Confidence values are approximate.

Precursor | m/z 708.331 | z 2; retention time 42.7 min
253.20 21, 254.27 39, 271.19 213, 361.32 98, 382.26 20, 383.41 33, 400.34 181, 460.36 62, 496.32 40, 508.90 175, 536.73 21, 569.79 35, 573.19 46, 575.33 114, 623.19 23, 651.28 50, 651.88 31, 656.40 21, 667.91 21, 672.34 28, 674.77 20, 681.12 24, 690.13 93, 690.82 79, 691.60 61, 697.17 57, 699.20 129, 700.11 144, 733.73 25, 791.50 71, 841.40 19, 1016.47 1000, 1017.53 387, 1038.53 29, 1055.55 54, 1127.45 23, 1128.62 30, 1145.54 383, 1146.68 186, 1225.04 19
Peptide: NGVEPQSEN[Deamidated]VWR [0.98]
PTMs: deamidation on N9
Molecular formula: C60H90N18O22
Bond coverage: 6 of 11
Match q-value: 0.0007
Source protein: Elongation factor G (fusA, A0A1M5ZRX4)
Protein's organism: Butyrivibrio fibrisolvens
Measured neutral mass: 1414.647 Da
Residues whose order the peaks leave open: N1-V3, P5-Q6, S7-E8, W11-R12
Fragment annotation:
361.32  y2
460.36  y3
575.33  y4
791.50  y6
1016.47  y8
508.90  y8(2+)
1145.54  y9
271.19  b3
400.34  b4
841.40  b8
1055.55  b10
1128.62  y9-NH3
253.20  b3-H2O
254.27  b3-NH3
382.26  b4-H2O
1038.53  b10-NH3
699.20  precursor-H2O(2+)
700.11  precursor-NH3(2+)
1017.53  y8 iso1
1146.68  y9 iso1

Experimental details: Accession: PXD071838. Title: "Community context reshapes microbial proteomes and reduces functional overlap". The protease used was trypsin. How were the ions fragmented? By CID. MS2 resolution: low (0.5 m/z tolerance).